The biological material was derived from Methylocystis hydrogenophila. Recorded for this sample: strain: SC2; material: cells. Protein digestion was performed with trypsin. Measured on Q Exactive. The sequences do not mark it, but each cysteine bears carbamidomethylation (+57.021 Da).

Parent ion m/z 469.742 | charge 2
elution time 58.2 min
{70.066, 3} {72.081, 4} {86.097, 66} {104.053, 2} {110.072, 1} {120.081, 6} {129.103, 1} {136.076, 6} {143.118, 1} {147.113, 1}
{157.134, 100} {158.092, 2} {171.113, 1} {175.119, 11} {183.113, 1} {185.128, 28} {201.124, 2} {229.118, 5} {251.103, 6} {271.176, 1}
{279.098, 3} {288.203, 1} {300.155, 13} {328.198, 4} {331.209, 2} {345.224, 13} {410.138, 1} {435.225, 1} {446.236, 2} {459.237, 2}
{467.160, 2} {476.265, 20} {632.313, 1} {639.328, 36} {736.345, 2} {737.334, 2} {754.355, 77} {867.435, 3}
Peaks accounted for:
ion	m/z
y1	175.119
y2	288.203
y3	345.224
y4	476.265
y5	639.328
y6	754.355
y7	867.435
b2	185.128
b3	300.155
y1-17	158.092
y2-17	271.176
y3-17	328.198
y4-17	459.237
y6-18	736.345
y6-17	737.334
a2	157.134
int. GL-28	143.118
int. GL	171.113
int. LD-28	201.124
int. LD	229.118
int. DY-28	251.103
int. DY	279.098
int. DYM	410.138
int. DYMG	467.160
immonium L/I	86.097
immonium M	104.053
immonium Y	136.076
Proposed sequence: ALDYMGLR, 0.99
Modified residues: none; Formula: C41H67N11O12S; Monoisotopic mass: 937.4691 Da; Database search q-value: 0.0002; From protein: 3-isopropylmalate dehydratase large subunit (leuC, A0ABX6EH57); Location: 326-333; Precursor neutral mass: 937.469 Da; Order not shown by the fragments: none